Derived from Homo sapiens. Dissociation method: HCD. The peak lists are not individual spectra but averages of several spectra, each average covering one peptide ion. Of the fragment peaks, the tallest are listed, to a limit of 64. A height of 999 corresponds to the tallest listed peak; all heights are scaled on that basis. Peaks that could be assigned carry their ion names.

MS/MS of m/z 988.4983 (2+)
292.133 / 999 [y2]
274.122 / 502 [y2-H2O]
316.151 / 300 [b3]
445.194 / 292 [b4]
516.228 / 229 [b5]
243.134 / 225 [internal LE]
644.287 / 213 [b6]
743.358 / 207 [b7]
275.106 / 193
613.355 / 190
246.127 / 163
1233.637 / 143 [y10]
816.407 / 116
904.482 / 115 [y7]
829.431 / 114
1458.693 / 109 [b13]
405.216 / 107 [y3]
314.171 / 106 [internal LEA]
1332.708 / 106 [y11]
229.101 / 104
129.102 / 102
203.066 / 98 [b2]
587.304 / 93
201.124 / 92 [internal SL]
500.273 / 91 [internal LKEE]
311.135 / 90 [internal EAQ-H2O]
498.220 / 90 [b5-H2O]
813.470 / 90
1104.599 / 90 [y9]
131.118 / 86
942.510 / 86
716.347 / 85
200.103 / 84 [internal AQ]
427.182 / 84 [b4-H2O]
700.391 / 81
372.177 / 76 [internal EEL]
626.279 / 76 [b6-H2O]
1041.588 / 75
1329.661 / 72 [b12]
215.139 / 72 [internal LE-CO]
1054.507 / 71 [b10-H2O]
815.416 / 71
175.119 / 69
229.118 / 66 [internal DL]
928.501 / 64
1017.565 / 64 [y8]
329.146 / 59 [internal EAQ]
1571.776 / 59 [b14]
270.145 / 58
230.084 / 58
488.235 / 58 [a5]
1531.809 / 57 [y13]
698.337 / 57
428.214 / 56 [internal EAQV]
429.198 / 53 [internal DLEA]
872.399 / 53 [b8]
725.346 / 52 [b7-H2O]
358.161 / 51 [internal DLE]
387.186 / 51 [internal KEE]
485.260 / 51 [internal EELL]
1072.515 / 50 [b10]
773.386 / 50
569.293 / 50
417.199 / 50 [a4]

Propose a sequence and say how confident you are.
SDLEAQVESLKEELLC(cam)L
Estimated confidence: almost certain
Alternatives: nothing close